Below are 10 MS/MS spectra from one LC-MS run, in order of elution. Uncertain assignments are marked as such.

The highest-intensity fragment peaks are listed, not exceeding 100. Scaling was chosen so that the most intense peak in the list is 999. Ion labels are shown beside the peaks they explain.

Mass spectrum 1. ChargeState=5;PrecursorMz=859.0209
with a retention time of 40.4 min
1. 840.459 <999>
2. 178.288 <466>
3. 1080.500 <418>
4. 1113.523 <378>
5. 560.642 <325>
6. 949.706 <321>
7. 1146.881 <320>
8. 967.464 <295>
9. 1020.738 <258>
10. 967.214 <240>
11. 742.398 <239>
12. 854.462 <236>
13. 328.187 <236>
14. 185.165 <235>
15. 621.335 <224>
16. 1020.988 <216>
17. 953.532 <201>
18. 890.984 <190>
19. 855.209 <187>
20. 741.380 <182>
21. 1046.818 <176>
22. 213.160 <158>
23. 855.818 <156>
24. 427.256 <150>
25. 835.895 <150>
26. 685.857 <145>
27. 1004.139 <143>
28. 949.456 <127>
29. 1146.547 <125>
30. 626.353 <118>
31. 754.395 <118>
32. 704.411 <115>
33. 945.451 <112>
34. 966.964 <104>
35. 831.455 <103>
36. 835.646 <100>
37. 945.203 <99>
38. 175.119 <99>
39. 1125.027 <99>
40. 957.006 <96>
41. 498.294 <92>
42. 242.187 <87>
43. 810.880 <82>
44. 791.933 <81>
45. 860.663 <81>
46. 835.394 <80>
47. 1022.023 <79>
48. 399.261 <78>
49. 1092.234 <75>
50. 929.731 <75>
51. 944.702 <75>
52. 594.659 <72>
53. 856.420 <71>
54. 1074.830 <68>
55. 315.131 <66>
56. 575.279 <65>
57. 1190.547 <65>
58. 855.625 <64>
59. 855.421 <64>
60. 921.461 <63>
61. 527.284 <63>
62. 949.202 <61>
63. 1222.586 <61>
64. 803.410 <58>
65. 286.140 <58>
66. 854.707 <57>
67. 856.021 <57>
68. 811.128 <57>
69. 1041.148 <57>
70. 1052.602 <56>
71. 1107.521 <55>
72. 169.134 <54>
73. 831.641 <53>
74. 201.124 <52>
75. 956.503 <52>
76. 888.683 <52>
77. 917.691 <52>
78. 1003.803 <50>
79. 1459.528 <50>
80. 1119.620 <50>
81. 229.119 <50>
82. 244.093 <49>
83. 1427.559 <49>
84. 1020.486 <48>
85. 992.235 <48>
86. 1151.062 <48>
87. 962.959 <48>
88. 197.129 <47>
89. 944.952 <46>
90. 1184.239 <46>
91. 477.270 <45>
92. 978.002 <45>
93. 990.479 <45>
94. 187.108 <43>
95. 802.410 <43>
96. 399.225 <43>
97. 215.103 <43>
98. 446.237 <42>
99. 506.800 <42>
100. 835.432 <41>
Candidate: no reliable match

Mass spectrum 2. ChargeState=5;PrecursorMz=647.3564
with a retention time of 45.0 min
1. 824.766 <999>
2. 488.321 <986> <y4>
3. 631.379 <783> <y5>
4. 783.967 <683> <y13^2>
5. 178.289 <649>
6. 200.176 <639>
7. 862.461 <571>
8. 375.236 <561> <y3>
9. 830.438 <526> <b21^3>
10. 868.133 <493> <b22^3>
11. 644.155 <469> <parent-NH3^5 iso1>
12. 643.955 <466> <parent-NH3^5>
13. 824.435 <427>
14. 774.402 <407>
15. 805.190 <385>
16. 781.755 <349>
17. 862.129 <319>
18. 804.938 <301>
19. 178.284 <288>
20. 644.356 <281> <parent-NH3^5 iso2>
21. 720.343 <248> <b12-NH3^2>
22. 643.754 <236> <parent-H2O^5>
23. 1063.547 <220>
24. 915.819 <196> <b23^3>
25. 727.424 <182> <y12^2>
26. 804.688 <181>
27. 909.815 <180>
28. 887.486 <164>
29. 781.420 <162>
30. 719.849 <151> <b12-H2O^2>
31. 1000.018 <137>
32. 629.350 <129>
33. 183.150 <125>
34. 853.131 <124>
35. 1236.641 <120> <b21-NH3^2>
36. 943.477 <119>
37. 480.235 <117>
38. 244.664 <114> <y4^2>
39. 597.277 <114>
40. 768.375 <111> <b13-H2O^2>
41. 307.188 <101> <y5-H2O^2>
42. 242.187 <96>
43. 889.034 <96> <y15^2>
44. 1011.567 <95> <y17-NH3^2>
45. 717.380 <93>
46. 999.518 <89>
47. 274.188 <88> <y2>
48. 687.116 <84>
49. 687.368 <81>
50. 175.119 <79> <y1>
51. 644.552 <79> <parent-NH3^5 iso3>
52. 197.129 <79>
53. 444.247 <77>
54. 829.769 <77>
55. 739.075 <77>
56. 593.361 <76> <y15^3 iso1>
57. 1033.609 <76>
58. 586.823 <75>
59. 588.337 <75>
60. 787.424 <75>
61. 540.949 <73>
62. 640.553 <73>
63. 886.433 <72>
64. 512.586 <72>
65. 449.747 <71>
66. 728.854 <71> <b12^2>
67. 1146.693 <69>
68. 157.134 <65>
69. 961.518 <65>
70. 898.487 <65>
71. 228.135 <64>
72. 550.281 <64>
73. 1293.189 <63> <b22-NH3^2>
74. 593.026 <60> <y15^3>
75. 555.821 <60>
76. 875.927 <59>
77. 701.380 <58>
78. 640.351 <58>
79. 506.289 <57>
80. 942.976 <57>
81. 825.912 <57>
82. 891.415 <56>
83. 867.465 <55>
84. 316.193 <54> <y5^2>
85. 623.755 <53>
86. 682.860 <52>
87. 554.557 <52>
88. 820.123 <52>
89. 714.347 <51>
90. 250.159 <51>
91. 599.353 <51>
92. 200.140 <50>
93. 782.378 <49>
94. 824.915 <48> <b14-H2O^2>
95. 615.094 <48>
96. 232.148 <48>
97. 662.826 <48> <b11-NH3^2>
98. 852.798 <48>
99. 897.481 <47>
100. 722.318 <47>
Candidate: QPEVKEEKPEFDPILLR(+14.02)PVDDLE(+14.02)LTVR
Assignment confidence: outside chance
Next best: QPEVKEEKPEFDPILLRPVD(+14.02)DLE(+14.02)LTVR (outside chance); QPEVKEEKPEFDPILLRPVDD(+14.02)LE(+14.02)LTVR (outside chance)
Localization is not certain.

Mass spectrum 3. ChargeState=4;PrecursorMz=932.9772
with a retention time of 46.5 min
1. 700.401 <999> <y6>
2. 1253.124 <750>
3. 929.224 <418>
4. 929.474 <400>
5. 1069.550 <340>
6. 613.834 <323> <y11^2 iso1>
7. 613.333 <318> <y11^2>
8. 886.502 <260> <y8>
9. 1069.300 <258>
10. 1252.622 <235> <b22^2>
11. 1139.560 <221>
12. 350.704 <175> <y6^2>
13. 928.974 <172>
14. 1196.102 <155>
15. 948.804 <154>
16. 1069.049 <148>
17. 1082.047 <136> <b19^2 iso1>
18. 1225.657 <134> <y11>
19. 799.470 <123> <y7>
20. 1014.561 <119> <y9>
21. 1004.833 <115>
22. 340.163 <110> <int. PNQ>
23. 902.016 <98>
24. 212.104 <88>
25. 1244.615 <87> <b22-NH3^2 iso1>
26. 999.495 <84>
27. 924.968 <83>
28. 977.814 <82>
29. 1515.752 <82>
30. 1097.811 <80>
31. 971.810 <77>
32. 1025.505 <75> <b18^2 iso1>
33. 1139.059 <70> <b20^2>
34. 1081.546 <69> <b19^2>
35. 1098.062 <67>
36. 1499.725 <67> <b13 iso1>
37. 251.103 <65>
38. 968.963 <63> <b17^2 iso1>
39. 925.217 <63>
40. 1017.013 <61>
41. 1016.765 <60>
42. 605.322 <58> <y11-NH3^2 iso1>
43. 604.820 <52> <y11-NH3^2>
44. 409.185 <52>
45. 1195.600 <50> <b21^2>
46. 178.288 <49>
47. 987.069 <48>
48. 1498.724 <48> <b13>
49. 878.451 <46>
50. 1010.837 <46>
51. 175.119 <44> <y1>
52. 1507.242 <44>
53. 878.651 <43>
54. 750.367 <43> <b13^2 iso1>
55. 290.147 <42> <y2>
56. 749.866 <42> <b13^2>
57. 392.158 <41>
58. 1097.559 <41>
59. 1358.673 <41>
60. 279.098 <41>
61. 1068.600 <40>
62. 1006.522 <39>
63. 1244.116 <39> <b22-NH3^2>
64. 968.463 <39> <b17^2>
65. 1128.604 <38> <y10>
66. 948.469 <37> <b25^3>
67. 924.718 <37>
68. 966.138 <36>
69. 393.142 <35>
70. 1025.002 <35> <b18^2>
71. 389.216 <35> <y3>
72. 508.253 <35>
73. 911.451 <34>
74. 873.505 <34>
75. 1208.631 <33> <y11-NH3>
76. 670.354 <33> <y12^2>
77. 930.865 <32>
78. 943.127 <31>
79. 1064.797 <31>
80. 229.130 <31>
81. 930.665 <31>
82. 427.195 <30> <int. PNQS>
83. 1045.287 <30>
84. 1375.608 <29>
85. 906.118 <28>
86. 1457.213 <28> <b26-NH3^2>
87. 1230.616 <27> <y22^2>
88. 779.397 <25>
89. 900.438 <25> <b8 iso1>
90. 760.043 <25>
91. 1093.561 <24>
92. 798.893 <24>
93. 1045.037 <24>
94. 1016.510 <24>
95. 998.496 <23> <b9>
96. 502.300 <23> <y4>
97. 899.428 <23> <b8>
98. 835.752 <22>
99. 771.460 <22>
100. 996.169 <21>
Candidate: GVSFEIEHVE(+14.02)KDNPPQDLIDLNPNQSVPTLVDR
Assignment confidence: uncertain
Next best: GVSFEIEHVEKD(+14.02)NPPQDLIDLNPNQSVPTLVDR (outside chance); GVSFEIEHVEK(+14.02)DNPPQDLIDLNPNQSVPTLVDR (outside chance)
Localization is not certain.

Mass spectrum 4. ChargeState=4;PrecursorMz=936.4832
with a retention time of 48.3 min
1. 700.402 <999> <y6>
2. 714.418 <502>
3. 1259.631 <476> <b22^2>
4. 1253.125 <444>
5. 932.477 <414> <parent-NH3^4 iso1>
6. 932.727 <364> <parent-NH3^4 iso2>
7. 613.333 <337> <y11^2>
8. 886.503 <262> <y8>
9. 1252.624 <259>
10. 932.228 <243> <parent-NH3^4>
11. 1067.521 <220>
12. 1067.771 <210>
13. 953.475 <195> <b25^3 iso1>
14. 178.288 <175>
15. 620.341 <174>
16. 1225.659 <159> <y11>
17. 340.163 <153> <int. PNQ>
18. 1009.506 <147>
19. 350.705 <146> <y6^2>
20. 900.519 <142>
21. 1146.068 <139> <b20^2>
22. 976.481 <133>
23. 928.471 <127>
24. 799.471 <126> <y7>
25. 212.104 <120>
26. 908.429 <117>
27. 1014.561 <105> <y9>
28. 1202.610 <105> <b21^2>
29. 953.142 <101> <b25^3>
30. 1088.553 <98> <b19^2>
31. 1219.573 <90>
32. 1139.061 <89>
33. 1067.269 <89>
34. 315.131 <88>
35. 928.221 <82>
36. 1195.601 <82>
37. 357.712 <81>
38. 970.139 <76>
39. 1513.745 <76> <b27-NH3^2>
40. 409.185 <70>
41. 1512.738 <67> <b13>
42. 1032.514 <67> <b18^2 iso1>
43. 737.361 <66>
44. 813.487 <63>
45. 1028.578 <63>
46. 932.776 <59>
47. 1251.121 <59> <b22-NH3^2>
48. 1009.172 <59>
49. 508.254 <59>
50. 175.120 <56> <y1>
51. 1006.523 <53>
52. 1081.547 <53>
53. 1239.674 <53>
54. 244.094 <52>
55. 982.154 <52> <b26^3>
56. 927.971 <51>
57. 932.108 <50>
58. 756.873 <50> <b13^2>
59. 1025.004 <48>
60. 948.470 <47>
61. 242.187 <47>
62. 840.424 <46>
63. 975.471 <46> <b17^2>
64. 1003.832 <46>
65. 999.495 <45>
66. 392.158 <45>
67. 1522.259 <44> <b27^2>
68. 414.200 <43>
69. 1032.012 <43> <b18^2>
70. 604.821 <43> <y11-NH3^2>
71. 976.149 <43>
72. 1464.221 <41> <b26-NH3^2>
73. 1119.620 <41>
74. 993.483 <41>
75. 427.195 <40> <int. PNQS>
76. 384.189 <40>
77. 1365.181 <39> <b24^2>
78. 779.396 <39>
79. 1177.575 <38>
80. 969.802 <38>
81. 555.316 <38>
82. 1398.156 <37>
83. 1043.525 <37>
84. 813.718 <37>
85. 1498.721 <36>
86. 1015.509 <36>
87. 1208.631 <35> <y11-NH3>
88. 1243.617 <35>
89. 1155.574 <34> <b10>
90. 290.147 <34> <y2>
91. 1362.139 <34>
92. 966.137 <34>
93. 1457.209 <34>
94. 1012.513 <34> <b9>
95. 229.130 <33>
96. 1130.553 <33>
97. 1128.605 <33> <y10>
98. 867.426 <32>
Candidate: GVSFE(+14.02)IEHVE(+14.02)KDNPPQDLIDLNPNQSVPTLVDR
Assignment confidence: outside chance
Next best: GVSFEIE(+14.02)HVE(+14.02)KDNPPQDLIDLNPNQSVPTLVDR (outside chance); GVSFE(+14.02)IE(+14.02)HVEKDNPPQDLIDLNPNQSVPTLVDR (outside chance)
Localization is not certain.

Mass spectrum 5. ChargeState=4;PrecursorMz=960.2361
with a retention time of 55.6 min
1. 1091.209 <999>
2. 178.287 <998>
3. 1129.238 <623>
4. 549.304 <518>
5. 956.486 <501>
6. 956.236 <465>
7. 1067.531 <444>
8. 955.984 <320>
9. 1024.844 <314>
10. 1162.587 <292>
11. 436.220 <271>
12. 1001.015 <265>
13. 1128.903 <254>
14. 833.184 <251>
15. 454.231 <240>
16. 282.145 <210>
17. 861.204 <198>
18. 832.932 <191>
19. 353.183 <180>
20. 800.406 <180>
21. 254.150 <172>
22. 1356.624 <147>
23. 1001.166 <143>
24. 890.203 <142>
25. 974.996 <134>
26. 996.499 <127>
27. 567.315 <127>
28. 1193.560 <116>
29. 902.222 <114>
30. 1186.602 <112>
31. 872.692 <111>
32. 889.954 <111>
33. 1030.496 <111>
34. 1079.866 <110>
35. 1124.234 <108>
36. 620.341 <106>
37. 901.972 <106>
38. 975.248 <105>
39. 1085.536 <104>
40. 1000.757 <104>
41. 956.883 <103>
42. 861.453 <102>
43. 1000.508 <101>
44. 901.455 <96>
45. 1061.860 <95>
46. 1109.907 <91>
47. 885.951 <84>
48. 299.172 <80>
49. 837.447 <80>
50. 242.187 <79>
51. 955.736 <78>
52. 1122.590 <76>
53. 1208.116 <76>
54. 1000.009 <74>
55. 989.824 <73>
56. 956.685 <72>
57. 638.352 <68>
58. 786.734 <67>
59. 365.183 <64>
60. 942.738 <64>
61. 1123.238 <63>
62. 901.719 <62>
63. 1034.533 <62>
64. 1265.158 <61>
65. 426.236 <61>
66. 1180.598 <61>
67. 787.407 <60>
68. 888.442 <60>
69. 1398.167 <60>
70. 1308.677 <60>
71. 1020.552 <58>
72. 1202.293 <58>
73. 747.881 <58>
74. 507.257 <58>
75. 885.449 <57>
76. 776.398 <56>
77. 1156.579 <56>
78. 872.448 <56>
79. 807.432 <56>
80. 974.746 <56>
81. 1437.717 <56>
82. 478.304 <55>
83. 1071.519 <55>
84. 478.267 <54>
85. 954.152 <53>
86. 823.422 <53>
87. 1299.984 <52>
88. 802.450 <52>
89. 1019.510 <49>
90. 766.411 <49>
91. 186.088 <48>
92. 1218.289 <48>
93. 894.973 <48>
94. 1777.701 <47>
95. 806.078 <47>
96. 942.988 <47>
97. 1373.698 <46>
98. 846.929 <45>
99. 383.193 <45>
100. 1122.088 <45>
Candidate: unassigned

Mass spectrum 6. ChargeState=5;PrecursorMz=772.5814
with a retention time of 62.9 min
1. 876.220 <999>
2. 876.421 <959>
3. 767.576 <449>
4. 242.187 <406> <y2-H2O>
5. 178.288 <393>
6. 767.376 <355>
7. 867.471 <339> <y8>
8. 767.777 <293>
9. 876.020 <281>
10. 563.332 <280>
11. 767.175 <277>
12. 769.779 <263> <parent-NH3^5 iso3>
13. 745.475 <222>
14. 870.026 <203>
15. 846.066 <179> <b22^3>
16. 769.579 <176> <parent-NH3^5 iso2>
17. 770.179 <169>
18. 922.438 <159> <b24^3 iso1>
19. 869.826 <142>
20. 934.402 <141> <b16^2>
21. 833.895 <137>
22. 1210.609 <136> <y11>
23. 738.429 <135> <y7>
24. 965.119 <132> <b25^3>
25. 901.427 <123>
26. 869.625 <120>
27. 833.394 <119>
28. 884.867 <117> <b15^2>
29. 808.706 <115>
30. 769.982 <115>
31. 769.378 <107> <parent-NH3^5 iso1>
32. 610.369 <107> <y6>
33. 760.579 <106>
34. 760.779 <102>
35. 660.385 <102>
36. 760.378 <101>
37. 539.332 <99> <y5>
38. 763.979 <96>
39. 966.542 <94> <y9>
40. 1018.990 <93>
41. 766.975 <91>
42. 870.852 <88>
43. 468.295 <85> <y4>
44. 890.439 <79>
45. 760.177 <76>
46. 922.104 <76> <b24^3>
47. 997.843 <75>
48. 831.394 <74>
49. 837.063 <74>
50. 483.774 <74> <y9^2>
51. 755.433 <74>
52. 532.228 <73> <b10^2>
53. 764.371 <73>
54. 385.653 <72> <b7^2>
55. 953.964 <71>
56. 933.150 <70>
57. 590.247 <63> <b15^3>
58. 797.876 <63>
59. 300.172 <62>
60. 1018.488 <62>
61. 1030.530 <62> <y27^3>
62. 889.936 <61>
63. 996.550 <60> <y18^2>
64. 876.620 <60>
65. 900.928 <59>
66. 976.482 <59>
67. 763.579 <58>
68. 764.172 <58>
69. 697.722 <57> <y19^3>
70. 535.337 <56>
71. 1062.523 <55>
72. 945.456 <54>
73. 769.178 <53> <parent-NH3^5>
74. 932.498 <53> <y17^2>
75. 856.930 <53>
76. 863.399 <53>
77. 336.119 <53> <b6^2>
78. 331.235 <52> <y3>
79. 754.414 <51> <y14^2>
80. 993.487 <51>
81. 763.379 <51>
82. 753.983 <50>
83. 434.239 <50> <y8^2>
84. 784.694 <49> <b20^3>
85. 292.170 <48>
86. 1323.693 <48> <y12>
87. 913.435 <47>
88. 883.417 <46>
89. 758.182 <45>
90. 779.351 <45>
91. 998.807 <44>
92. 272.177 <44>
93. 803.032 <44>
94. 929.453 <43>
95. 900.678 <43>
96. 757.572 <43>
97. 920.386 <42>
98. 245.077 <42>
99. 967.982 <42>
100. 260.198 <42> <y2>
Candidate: MS(-18.01)M(+15.99)GHEVVGHWFNEEVKENLALLDEVEQAAHALK
Assignment confidence: outside chance
Next best: M(+15.99)S(-18.01)MGHEVVGHWFNEEVKENLALLDEVEQAAHALK (outside chance); M(+15.99)SMGHE(-18.01)VVGHWFNEEVKENLALLDEVEQAAHALK (outside chance)
Localization is not certain.

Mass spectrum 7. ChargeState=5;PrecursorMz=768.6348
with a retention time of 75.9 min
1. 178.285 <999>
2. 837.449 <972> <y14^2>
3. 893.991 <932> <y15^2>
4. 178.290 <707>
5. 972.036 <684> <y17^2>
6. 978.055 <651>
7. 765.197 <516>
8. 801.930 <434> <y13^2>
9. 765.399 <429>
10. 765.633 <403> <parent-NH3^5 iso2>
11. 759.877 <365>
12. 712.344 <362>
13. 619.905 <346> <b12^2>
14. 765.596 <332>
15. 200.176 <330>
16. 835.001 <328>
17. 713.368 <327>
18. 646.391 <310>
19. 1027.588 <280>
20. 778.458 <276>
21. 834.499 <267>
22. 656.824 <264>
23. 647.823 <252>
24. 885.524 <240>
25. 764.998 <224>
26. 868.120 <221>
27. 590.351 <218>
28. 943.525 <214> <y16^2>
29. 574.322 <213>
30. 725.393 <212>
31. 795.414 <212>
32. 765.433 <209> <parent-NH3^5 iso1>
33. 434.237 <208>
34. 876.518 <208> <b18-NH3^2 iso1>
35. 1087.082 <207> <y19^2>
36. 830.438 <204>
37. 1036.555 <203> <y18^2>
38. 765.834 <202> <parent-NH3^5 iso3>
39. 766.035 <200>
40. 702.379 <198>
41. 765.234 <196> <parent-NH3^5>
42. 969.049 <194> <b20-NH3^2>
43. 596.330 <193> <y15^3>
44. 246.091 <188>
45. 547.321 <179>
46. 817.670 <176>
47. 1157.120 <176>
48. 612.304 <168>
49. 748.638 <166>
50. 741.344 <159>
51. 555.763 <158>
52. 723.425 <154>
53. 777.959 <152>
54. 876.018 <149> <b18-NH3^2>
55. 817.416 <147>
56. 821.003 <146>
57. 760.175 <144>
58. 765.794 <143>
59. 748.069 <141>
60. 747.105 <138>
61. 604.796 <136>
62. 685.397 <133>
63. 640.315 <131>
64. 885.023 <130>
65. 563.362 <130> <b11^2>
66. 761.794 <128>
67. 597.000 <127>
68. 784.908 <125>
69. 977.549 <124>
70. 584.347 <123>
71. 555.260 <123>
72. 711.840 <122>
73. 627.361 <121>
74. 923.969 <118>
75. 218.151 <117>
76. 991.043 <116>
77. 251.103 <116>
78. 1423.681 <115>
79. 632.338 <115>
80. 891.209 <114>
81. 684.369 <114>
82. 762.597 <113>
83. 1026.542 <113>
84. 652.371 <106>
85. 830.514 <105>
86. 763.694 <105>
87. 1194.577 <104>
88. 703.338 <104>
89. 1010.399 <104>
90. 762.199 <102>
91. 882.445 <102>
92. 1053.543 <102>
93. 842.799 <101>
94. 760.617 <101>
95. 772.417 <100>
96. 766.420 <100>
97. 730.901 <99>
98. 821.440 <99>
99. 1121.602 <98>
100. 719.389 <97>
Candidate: GLAHPLKPVVLLGSNGLTEGVLAEIEQALEHHE(+14.02)LIK
Assignment confidence: outside chance
Next best: GLAHPLKPVVLLGSNGLTEGVLAEIEQALE(+14.02)HHELIK (outside chance); GLAHPLKPVVLLGSNGLTEGVLAE(+14.02)IEQALEHHELIK (outside chance); GLAHPLKPVVLLGSNGLTEGVLAEIE(+14.02)QALEHHELIK (outside chance)
Localization is not certain.

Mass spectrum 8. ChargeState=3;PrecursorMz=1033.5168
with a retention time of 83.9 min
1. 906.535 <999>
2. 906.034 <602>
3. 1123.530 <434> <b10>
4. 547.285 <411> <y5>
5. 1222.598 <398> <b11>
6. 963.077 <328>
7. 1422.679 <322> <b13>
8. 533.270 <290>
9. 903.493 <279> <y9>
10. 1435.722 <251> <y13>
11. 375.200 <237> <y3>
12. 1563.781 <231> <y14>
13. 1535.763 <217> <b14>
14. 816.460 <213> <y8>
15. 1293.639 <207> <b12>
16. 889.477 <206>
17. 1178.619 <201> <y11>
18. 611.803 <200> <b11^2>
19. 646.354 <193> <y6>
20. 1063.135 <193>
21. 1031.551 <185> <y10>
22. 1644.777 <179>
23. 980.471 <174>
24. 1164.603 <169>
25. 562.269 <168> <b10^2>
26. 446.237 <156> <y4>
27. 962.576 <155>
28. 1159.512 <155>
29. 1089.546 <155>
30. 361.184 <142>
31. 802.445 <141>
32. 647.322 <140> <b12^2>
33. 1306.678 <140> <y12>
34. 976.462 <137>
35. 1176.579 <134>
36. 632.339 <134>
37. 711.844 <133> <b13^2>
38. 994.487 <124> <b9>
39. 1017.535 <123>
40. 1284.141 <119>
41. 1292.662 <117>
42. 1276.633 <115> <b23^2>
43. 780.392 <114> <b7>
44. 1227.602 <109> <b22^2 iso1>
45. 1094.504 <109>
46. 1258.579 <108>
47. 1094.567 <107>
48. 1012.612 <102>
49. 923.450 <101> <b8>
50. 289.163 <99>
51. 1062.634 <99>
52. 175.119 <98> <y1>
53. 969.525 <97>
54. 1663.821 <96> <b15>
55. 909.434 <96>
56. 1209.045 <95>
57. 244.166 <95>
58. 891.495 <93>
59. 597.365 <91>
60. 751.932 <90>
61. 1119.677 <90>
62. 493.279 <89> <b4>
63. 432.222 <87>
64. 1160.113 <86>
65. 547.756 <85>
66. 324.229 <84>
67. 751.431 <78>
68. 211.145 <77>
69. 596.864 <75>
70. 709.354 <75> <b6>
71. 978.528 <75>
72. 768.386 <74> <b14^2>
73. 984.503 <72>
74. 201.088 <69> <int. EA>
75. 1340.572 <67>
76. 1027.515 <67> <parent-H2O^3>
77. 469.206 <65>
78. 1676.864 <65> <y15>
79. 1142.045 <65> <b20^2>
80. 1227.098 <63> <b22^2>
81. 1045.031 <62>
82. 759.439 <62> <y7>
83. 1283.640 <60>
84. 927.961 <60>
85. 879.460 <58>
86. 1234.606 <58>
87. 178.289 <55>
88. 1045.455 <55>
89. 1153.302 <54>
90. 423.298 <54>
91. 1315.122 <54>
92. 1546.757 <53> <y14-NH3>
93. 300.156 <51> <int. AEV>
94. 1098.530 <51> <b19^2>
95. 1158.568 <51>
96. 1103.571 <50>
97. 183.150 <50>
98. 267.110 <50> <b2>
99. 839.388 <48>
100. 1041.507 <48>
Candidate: HEIISEAE(+14.02)AEVAEIQEQFQSGLVTAGE(+14.02)R
Assignment confidence: uncertain
Next best: HEIISEAEAE(+14.02)VAEIQEQFQSGLVTAGE(+14.02)R (outside chance)
Localization is not certain.

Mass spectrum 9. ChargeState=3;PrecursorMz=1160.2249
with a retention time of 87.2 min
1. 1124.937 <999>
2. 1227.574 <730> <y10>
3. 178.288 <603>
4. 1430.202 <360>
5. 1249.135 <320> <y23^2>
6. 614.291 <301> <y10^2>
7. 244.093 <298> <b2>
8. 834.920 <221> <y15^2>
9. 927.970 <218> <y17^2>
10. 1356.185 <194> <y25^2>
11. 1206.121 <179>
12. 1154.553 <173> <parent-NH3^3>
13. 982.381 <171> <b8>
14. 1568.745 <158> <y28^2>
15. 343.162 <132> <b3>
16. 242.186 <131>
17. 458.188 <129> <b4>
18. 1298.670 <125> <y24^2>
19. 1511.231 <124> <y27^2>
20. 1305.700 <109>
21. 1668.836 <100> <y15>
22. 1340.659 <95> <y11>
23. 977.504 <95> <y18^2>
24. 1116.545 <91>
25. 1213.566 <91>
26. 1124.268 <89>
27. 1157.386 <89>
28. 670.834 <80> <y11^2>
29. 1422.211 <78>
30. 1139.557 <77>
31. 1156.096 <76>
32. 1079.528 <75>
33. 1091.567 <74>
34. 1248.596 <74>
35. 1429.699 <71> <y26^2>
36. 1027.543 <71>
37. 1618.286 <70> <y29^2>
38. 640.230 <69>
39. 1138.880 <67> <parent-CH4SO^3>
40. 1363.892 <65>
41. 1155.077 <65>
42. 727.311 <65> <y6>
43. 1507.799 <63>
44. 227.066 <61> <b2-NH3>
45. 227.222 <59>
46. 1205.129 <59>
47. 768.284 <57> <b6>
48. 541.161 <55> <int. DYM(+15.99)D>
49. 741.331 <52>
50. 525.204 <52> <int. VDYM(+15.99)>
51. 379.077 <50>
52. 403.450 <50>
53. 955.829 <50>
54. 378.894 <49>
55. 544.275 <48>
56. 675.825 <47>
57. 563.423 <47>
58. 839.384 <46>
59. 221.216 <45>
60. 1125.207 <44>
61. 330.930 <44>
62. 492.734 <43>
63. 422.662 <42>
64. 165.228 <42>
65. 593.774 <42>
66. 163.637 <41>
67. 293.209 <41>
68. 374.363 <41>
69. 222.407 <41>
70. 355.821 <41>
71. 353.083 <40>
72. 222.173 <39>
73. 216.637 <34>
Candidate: DQVDYM(+15.99)DVSTQQVVSVGASLIPFLE(+14.02)HDDANR
Assignment confidence: outside chance
Next best: DQVDYM(+15.99)DVSTQQVVSVGASLIPFLEHD(+14.02)DANR (outside chance); DQVDYM(+15.99)DVSTQQVVSVGASLIPFLEHDD(+14.02)ANR (outside chance)
Localization is not certain.

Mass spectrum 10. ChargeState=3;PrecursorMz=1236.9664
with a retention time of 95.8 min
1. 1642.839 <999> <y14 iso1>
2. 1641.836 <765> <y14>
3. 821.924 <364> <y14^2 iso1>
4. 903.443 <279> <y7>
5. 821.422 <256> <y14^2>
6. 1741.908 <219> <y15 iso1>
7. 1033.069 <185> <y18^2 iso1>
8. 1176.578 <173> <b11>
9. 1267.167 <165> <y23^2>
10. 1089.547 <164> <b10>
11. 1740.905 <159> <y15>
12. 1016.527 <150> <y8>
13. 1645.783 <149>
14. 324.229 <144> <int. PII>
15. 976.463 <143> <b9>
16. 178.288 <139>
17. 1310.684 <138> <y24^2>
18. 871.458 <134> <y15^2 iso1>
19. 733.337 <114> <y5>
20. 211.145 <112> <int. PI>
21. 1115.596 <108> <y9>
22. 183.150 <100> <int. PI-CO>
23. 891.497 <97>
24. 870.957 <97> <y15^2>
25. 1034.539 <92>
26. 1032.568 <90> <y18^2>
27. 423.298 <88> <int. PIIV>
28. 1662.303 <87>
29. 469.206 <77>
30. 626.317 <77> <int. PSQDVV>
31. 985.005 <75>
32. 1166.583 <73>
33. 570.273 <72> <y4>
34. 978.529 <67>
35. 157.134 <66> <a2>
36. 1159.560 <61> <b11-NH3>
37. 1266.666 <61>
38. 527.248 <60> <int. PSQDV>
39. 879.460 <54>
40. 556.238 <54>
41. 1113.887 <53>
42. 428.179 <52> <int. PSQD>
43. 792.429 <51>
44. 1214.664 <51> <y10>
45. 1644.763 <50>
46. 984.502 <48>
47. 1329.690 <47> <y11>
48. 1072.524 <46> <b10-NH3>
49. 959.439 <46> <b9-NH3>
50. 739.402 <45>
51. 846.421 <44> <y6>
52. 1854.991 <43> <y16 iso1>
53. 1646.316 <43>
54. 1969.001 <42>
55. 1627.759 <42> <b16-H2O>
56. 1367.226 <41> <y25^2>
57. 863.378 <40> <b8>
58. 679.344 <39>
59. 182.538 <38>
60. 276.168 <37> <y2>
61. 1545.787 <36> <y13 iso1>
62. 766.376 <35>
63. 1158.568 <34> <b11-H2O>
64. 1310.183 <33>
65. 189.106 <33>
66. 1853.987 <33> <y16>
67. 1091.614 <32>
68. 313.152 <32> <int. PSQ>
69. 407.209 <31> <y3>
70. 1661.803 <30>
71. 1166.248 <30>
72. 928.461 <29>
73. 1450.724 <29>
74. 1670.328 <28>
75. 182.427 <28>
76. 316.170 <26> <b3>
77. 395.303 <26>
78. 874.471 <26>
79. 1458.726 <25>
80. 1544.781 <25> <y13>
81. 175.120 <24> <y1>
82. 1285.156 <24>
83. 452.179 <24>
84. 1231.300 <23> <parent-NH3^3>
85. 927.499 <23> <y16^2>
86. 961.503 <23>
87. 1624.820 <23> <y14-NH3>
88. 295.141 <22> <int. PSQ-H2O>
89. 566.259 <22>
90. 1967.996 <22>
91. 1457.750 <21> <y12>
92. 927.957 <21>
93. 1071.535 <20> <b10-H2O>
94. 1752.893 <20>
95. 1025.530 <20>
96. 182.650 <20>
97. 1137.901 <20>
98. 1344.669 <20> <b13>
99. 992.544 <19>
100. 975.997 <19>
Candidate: ALMMSTNNILSPAN(+0.98)GEPIIVPSQDVVLGLYYMTR
Assignment confidence: probable
Next best: ALMMSTNNILSPANGEPIIVPSQDVVLGLYYMTR with an M+1 precursor (outside chance)
Mods: deamidation on N14 | Matched intensity: 75% | Stretches of unproven order: A1-M3, M4-N8, P12-A13, N14-E16, P17-I18

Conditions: Organism: Escherichia coli. Conditions of this sample: fraction: peptide SEC fraction 5. Digested with trypsin. Fragmentation was carried out by HCD, with Orbitrap Fusion Lumos as the instrument.